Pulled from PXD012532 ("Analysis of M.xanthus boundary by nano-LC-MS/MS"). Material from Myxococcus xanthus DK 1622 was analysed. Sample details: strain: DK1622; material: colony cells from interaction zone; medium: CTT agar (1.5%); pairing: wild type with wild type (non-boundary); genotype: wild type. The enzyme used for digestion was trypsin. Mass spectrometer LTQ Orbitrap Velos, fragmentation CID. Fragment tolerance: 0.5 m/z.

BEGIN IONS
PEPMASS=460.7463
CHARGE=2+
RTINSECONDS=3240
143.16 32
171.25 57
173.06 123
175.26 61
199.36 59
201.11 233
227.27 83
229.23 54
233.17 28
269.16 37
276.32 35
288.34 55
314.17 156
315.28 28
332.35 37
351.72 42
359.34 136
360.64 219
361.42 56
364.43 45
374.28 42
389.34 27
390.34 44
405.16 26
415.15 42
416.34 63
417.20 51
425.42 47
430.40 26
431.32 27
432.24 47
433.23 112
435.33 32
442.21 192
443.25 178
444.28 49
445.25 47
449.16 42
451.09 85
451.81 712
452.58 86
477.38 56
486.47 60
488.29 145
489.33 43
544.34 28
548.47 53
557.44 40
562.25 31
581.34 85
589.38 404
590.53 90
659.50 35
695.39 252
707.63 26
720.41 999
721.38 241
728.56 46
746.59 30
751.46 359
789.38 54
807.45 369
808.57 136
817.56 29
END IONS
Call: ISMTEAIR 99%
Formula: C38H69N11O13S
Precursor error: -1.8 ppm
Taxon: Myxococcus xanthus
Observed mass: 919.478 Da
Order not shown by the fragments: none
What each peak is:
  173.06 a2
  175.26 y1
  201.11 b2
  288.34 y2
  314.17 b3-H2O
  359.34 y3
  360.64 y6^2
  415.15 b4-H2O
  433.23 b4
  451.81 precursor-H2O^2
  488.29 y4
  489.33 y4 iso1
  544.34 b5-H2O
  562.25 b5
  589.38 y5
  590.53 y5 iso1
  720.41 y6
  721.38 y6 iso1
  789.38 y7-H2O
  807.45 y7
  808.57 y7 iso1